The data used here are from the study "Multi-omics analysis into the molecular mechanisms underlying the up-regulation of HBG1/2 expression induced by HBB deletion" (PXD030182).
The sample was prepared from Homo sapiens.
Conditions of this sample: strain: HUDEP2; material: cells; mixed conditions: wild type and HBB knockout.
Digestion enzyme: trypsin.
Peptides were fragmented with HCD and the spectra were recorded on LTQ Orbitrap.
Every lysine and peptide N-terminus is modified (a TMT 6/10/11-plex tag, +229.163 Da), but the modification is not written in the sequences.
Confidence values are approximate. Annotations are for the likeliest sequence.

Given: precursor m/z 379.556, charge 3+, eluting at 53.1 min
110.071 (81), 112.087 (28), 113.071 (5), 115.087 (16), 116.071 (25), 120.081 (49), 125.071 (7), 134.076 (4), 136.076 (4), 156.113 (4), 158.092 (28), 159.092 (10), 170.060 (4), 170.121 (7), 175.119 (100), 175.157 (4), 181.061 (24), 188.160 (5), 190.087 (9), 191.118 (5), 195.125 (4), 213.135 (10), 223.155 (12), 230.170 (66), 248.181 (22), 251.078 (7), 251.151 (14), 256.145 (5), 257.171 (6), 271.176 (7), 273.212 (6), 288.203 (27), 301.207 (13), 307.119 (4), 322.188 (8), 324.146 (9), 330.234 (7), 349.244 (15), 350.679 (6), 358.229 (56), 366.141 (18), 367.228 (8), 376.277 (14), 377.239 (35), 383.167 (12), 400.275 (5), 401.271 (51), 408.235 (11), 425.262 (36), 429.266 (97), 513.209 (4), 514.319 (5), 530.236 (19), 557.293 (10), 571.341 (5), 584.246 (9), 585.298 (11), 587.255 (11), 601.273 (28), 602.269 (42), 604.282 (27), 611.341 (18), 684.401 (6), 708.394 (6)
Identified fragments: 110.071 immonium H | 112.087 immonium R-NH3 | 158.092 y1-NH3 | 159.092 immonium W | 175.119 y1 | 213.135 y3++ | 223.155 int(HL-CO) | 230.170 cleaved tag | 251.151 int(HL) | 271.176 y2-NH3 | 273.212 a1 | 288.203 y2 | 301.207 b1 | 324.146 int(WH) | 330.234 a2 | 358.229 b2 | 401.271 a3 | 408.235 y3-NH3 | 425.262 y3 | 429.266 b3 | 611.341 y4 | 708.394 y5
Possible peptides: {"AGAPWHLR": 0.99}
Calculated mass: 1135.6454 Da
Explained intensity: 57%
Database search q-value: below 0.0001
Protein match: Mediator of RNA polymerase II transcription subunit 18 (MED18, Q9BUE0)
Protein's organism: Homo sapiens
Measured neutral mass: 1135.646 Da
Residues the ladder does not order: none